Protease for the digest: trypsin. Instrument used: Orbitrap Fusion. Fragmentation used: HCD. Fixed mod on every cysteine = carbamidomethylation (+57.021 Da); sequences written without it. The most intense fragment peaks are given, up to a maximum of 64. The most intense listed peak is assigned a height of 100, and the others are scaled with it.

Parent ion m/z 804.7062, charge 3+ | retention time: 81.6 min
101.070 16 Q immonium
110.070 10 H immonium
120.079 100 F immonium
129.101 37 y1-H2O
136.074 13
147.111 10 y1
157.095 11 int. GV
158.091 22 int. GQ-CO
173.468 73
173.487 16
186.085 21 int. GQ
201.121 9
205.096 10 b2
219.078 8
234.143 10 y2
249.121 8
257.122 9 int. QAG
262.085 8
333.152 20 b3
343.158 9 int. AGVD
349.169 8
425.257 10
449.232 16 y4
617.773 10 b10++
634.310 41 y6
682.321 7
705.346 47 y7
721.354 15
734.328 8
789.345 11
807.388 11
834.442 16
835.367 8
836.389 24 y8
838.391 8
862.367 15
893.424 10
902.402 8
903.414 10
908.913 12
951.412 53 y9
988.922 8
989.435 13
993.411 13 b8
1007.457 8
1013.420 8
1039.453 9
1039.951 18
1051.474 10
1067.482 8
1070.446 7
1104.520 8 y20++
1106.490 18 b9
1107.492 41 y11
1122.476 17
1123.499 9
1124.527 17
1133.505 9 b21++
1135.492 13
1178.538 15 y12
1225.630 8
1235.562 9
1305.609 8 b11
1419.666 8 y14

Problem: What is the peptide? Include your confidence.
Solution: FGQDFNHFLQAGVDMAGQSQSK
Est. probability: 0.99
Alternatives: none in contention

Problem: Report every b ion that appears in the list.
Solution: b2, b3, b8, b9, b10, b11 and b21.